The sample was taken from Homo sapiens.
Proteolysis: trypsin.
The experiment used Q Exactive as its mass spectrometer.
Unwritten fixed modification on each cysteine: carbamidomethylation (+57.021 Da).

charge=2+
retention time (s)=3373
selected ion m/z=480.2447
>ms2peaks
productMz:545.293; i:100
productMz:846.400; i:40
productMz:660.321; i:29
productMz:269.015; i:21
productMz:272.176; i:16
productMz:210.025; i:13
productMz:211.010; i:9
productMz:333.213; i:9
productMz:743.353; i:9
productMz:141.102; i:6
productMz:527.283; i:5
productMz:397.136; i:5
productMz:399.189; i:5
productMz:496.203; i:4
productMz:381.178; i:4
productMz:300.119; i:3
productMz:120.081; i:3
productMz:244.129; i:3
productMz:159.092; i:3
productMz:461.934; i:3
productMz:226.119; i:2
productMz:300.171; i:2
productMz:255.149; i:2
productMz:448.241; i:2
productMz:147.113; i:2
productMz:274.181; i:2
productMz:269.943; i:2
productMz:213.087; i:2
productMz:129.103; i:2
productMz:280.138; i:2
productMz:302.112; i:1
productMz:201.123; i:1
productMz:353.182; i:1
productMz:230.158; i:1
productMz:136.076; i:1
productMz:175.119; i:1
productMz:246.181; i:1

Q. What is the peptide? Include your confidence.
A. IWDPDSVK 99%

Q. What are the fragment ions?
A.
m/z 129.103: y1-H2O+
m/z 147.113: y1+
m/z 159.092: imm(W)
m/z 213.087: int(DP)
m/z 246.181: y2+
m/z 272.176: a2+
m/z 300.119: int(PDS)
m/z 300.171: b2+
m/z 302.112: int(WD)
m/z 333.213: y3+
m/z 399.189: int(PDSV)
m/z 448.241: y4+
m/z 527.283: y5-H2O+
m/z 545.293: y5+
m/z 660.321: y6+
m/z 846.400: y7+